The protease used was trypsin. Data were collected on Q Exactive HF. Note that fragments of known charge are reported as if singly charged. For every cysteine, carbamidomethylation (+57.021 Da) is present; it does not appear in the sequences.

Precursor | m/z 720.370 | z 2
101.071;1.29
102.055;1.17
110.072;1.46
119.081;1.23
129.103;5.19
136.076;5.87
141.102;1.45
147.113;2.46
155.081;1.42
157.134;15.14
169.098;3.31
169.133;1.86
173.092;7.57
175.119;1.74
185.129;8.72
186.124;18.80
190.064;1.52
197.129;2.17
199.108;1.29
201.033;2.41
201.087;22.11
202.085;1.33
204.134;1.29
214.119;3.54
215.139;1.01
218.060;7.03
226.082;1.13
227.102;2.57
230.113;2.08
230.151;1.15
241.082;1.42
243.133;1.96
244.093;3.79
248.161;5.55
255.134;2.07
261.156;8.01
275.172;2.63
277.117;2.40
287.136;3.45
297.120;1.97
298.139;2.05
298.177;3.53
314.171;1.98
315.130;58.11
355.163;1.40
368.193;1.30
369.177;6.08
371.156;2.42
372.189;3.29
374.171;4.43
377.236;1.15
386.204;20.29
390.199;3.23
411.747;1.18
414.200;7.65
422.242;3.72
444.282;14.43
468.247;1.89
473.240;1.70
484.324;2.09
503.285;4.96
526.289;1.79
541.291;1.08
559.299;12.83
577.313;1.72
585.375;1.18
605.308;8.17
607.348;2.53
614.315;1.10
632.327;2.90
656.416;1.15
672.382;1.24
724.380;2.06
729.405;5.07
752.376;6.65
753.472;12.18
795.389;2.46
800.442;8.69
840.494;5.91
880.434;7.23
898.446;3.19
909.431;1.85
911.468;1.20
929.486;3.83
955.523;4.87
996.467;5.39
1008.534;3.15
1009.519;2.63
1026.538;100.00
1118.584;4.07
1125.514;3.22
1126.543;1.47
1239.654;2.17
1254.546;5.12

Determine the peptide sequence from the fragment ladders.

The neutral mass of the precursor (m/z 720.370, 2+) is 1438.725 Da.

For the y series, read from the C-terminus and start from water plus a proton (19.018):
y1 147.113: +128.095 = K
y2 275.172: +128.059 = Q
y3 422.242: +147.070 = F
y4 559.299: +137.057 = H
y5 672.382: +113.083 = L/I
y6 729.405: +57.023 = G
y7 800.442: +71.037 = A
y8 929.486: +129.044 = E
y9 1026.538: +97.052 = P
y11 1239.654: +213.116 = maybe G + R, or N + V; order not shown
Difference between MH+ and the last y ion: 200.08 = maybe A + E; order not shown

b series, reading in from the N-terminus, initial value a proton (1.007):
b2 201.087: +200.080 = maybe A + E; order not shown
b3 315.130: +114.043 = N
b4 414.200: +99.070 = V

The steps fix [200.080]NVPEAGLHFQK, where a mass stands for residues that they leave open. I and L are not distinguished.

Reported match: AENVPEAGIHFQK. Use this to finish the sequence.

200.080 = AE (calculated 200.080)
Total: 1438.720 Da calculated, 1438.725 Da from the precursor.

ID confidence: very strong
Ion assignments: 147.113 y1, 275.172 y2, 422.242 y3, 559.299 y4, 672.382 y5, 729.405 y6, 800.442 y7, 929.486 y8, 1026.538 y9, 1239.654 y11, 201.087 b2, 315.130 b3, 414.200 b4, 129.103 y1-H2O, 541.291 y4-H2O, 911.468 y8-H2O, 1008.534 y9-H2O, 1009.519 y9-NH3, 297.120 b3-H2O, 173.092 a2, 287.136 a3, 386.204 a4, 169.133 VP-CO internal, 186.124 NV-CO internal, 197.129 VP internal, 199.108 PE-CO internal, 214.119 NV internal, 226.082 EN-H2O internal, 227.102 PE internal, 244.093 EN internal, 298.139 PEA internal, 355.163 PEAG internal, 468.247 PEAGI internal, 605.308 PEAGIH internal, 101.071 Imm-Q, 102.055 Imm-E, 110.072 Imm-H